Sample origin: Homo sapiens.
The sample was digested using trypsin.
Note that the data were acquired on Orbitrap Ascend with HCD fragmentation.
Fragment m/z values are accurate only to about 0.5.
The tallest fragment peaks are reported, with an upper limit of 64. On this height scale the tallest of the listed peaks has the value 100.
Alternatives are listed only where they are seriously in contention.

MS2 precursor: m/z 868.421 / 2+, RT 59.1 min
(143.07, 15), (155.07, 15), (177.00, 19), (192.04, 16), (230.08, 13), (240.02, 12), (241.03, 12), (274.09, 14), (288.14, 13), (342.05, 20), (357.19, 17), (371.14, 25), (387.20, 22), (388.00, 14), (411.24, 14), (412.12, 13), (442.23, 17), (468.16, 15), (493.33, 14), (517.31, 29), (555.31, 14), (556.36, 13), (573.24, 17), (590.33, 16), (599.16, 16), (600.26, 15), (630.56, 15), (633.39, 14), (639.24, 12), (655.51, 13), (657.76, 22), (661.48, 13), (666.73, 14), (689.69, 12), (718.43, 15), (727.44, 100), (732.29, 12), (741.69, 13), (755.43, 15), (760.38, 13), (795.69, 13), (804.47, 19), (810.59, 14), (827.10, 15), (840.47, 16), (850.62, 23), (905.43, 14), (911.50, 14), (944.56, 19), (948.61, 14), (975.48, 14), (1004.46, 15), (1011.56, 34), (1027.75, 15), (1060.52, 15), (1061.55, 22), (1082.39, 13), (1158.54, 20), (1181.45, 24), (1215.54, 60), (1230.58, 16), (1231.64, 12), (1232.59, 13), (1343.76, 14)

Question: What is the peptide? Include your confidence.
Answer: YTQQGFGNLPIC(+57.02)MAK(+8.01)
Match confidence: 0.99
Could also be: nothing close

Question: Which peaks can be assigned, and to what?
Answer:
mz,ion
155.07,y1
357.19,y3
493.33,a4
517.31,y4
630.56,y5
727.44,y6
840.47,y7
1011.56,y9
1158.54,y10
1215.54,y11
1343.76,y12

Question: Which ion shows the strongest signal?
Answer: You are looking at y6 at m/z 727.44, which corresponds to the last 6 residues (PICMAK), charge 1+.

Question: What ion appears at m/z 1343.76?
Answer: The ion y12 gives the peak at m/z 1343.76; it corresponds to the last 12 residues (QGFGNLPICMAK), charge 1+.

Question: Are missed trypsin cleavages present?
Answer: It has none.